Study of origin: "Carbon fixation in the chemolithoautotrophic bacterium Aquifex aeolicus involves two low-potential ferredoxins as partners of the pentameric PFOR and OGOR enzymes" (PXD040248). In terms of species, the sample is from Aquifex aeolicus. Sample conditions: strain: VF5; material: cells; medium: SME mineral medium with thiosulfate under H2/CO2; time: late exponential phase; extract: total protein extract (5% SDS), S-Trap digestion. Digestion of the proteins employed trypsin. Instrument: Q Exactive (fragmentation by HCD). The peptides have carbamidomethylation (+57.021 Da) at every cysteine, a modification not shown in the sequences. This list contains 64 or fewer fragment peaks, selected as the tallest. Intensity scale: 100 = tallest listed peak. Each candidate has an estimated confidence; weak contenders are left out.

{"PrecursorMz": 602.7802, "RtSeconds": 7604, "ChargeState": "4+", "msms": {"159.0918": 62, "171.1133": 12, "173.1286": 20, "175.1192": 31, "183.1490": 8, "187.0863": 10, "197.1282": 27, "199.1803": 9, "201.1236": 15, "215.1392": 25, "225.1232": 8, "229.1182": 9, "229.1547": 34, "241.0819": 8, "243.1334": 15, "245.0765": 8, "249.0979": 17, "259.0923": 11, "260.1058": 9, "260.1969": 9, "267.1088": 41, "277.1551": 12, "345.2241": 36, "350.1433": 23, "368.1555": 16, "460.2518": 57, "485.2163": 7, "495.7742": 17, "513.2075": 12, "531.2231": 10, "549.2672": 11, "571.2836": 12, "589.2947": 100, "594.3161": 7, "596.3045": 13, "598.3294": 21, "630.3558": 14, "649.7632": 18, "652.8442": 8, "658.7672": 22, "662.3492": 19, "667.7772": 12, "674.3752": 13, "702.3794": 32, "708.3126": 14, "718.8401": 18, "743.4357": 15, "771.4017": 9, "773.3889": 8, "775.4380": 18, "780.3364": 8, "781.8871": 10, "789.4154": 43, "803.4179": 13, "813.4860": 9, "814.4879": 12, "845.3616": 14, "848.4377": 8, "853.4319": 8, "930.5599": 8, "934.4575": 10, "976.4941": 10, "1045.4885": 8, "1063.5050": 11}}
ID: EHTYPYFHDGSVWSLEDAVR
Probability correct: 0.99
Modified residues: none
Precursor error: +2.0 ppm
Intensity explained: 56%
Bonds covered: 10 of 19
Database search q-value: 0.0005
Organism: Aquifex aeolicus
Observed mass: 2407.092 Da
Peptide ends: one end was not made by the enzyme
Stretches of unproven order: E1-H2, P5-S11, V12-W13, A18-V19
Annotated peaks:
- W immonium, 159.09
- internal AV, 171.11
- internal SL-CO, 173.13
- y1, 175.12
- internal SL, 201.12
- internal LE-CO, 215.14
- internal LE-H2O, 225.12
- internal LE, 243.13
- internal ED, 245.08
- b2-H2O, 249.10
- b2, 267.11
- y3, 345.22
- b3-H2O, 350.14
- b3, 368.16
- y4, 460.25
- b4-H2O, 513.21
- b4, 531.22
- y5-H2O, 571.28
- y5, 589.29
- b11-H2O++, 658.77
- b11++, 667.78
- y6, 702.38
- y7-H2O, 771.40
- y7, 789.42